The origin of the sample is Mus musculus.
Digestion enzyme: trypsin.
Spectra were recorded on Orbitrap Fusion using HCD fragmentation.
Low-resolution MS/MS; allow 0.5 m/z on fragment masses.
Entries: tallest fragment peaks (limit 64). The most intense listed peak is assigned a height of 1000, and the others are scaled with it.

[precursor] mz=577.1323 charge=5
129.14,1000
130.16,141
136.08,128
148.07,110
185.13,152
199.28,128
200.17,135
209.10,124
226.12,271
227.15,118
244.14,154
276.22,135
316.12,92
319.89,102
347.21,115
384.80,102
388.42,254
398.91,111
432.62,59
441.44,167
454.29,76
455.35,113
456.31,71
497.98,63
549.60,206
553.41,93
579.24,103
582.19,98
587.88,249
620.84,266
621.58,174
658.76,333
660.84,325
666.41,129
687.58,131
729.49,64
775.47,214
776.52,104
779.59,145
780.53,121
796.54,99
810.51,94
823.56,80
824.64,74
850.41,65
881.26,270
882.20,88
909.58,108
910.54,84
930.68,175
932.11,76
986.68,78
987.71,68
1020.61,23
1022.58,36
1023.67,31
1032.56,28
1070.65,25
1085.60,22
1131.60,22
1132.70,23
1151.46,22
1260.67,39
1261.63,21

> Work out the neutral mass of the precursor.
From (m/z − 1.00728) × 5 we get 2880.625 Da.

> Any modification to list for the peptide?
None to report.

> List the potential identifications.
DKPLKDVIIVDSGKIEVEKPFAIAKE
Estimated confidence: 0.99

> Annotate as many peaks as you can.
148.07 [y1]; 226.12 [b2-H2O]; 244.14 [b2]; 276.22 [y2]; 347.21 [y3]; 388.42 [y7++]; 398.91 [b7++]; 454.29 [b4]; 549.60 [y15+++]; 587.88 [y16+++]; 620.84 [y17+++]; 658.76 [y18+++]; 660.84 [b18+++]; 687.58 [y12++]; 775.47 [y7]; 776.52 [y7 M+1]; 796.54 [b7]; 810.51 [y22+++]; 823.56 [y15++]; 881.26 [y16++]; 909.58 [b8]; 930.68 [y17++]; 1022.58 [b9]; 1032.56 [y9]; 1131.60 [y10]; 1260.67 [y11]; 1261.63 [y11 M+1]

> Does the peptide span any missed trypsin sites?
3; cleavage was missed after K5, K14 and K25.

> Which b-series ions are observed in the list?
b2, b4, b7, b8, b9 and b18.

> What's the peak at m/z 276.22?
It is y2 at m/z 276.22: the last 2 residues (KE), charge 1+.

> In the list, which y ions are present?
y1, y2, y3, y7, y9, y10, y11, y12, y15, y16, y17, y18 and y22.